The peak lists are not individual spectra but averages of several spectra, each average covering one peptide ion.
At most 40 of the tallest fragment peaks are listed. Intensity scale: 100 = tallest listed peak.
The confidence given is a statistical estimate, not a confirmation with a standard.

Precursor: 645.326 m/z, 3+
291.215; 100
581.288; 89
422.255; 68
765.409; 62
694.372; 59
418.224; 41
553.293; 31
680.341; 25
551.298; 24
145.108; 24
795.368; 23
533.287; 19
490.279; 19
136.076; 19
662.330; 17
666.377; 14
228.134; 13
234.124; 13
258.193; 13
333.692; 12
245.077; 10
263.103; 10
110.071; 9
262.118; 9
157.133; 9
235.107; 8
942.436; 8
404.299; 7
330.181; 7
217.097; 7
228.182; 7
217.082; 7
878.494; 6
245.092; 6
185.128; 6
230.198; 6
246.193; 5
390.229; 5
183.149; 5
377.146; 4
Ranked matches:
* [+144.1021]-LC[+57.0215]YIALNFDEEMK[+144.1021] (99%)
Chemical formula: C81[13C]6H136N18[15N]2O25S2
Calculated monoisotopic mass: 1932.9569 Da
Bond coverage: 12 of 12
Species: Plasmodium falciparum
Marked peaks:
* 291.215 = y1
* 422.255 = y2
* 551.298 = y3
* 680.341 = y4
* 795.368 = y5
* 942.436 = y6
* 258.193 = b1
* 418.224 = b2
* 581.288 = b3
* 694.372 = b4
* 765.409 = b5
* 878.494 = b6
* 533.287 = y3-18
* 662.330 = y4-18
* 230.198 = a1
* 390.229 = a2
* 553.293 = a3
* 666.377 = a4
* 157.133 = IA-28 internal
* 185.128 = IA internal
* 217.082 = DE-28 internal
* 228.134 = LN internal
* 234.124 = NF-28 internal
* 235.107 = FD-28 internal
* 245.077 = DE internal
* 262.118 = NF internal
* 263.103 = FD internal
* 377.146 = NFD internal
* 136.076 = imm(Y)
* 145.108 = tag ion

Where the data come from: Sampled organism(s): Plasmodium falciparum. Dissociation method: HCD.